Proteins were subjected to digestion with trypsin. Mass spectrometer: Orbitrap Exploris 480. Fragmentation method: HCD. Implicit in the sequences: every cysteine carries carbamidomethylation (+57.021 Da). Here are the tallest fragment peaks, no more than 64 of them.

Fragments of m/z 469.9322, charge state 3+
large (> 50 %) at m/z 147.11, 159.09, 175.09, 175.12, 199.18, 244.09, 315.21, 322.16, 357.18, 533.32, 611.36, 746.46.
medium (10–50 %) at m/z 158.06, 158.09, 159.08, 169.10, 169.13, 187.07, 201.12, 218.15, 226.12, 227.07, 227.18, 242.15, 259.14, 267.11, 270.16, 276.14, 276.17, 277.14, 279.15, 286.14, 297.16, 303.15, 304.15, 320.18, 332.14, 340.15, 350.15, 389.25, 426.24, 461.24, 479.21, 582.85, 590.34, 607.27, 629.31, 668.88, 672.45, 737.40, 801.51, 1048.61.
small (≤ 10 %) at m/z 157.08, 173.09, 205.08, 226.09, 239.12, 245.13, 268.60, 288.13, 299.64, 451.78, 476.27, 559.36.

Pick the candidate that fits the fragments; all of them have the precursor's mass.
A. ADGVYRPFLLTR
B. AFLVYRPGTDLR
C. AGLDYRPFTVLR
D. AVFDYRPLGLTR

Choose A, ADGVYRPFLLTR. Matched b and y ions: 11 for A, 2 for B, 4 for C and 5 for D.

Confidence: high
Labelled peaks:
ion	m/z
y1	175.12
y2	276.17
y3	389.25
y6	746.46
y7(2+)	451.78
y8(2+)	533.32
y9(2+)	582.85
y10(2+)	611.36
y11(2+)	668.88
b2	187.07
b3	244.09
y1-NH3	158.09
y2-NH3	259.14
y8-NH3	1048.61
a2	159.08
int(GVYR)	476.27